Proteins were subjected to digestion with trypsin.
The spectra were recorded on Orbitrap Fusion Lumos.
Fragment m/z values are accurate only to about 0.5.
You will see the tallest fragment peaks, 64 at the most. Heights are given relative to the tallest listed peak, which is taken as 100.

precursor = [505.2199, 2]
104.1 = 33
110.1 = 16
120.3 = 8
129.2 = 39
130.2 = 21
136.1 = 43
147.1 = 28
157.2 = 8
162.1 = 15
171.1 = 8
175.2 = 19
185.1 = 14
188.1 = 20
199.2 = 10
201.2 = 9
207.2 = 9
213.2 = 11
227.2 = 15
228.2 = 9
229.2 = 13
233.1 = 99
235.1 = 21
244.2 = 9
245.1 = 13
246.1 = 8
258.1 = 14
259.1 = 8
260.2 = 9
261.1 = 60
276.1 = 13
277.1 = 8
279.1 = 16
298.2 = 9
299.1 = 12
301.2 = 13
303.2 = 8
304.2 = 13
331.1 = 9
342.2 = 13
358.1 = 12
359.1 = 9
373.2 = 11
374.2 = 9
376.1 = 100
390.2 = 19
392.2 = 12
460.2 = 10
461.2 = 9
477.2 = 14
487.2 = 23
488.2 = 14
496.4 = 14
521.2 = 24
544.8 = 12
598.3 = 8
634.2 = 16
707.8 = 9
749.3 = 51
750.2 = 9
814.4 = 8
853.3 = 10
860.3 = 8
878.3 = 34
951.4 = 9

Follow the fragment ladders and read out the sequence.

The precursor at m/z 505.2199, charge 2+, has a neutral mass of 1008.425 Da.

Stepping through the y ions from the C-terminus, beginning from water plus a proton (19.018):
y1 147.1: +128.1 = K/Q
y2 276.1: +129.0 = E
y3 390.2: +114.1 = N
y4 521.2: +131.0 = M
y5 634.2: +113.0 = L/I
y6 749.3: +115.1 = D
y7 878.3: +129.0 = E
Beyond the last y ion, up to the whole peptide (MH+): 131.1 = M

The spectrum is assigned to MEDIMNEK, calculated mass 1008.426 Da. Caveat: nothing in these steps tells L from I or K from Q.

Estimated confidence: very high
Ions assigned: 147.1 -> y1; 276.1 -> y2; 390.2 -> y3; 521.2 -> y4; 634.2 -> y5; 749.3 -> y6; 878.3 -> y7; 376.1 -> b3; 129.2 -> y1-H2O; 258.1 -> y2-H2O; 373.2 -> y3-NH3; 358.1 -> b3-H2O; 233.1 -> a2; 261.1 -> b2 or y4(2+); 496.4 -> prec-H2O(2+); 750.2 -> y6 M+1